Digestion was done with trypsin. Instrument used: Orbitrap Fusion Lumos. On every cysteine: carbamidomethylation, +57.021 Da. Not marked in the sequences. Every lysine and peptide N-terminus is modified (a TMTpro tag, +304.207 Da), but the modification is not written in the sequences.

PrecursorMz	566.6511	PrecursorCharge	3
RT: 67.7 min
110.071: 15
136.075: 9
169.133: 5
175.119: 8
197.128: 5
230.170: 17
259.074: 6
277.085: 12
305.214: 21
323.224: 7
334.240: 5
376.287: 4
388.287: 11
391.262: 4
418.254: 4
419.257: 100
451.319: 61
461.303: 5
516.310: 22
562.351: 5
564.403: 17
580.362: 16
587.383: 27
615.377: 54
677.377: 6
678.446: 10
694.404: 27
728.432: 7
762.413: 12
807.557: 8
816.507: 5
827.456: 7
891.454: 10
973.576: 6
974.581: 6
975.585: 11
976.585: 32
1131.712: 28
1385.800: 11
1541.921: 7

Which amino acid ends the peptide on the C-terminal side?
K, that is, lysine.

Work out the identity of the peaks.
y1 +K at 451.319; y2 +E at 580.362; y3 +N at 694.404; b1 +N at 419.257; b2 +P at 516.310; b3 +V at 615.377; b4 +M(ox) at 762.413; b5 +E at 891.454; y2-H2O at 562.351; y3-NH3 at 677.377; b5-CH4SO at 827.456; a1 at 391.262; a3 at 587.383; int(PV-CO) at 169.133; int(PV) at 197.128; int(M(ox)E-H2O) at 259.074; int(M(ox)E) at 277.085; intact tag at 305.214

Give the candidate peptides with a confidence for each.
NPVM(ox)ELNEK
Certainty: firm, 99%

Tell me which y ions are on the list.
y1, y2 and y3.